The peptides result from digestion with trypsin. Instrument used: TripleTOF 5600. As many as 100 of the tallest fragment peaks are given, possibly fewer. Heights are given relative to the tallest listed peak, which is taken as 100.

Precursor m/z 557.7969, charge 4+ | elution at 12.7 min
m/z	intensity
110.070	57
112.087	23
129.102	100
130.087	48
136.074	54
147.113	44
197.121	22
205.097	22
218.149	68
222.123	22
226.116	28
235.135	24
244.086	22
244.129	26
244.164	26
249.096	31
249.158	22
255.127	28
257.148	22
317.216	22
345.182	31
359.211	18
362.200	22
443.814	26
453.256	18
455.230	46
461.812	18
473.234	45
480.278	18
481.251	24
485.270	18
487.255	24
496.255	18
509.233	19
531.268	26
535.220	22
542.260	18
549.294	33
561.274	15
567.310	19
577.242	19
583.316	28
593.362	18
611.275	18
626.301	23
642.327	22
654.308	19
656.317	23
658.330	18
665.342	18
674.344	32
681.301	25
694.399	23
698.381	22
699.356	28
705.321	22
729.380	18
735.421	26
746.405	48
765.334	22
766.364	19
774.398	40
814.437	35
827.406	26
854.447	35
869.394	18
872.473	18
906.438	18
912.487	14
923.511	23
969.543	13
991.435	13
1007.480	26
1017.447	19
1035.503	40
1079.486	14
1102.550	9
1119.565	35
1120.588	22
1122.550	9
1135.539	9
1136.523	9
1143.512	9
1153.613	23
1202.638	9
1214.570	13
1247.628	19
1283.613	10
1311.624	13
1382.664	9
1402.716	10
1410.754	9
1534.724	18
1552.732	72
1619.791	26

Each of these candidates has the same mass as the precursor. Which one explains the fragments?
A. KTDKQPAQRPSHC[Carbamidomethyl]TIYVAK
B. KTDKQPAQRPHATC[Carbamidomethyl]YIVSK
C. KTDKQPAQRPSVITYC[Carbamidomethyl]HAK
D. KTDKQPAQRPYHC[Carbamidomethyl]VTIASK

The answer is A.

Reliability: 99%
Assigned peaks: 129.10: y1-H2O, 218.15: y2, 110.07: immonium H, 136.07: immonium Y, 130.09: y1-NH3, 473.23: int. TDKQ, 147.11: y1, 814.44: y14²⁺, 854.45: y7, 345.18: b3, 583.32: b5-H2O, 531.27: y9-NH3²⁺, 487.26: y12³⁺, 112.09: immonium R-NH3, 257.15: b7³⁺, 698.38: b6, 317.22: y3, 567.31: b10-NH3²⁺, 453.26: int. PAQR, 496.26: y8²⁺, 480.28: y4, 593.36: y5, 1534.72: b13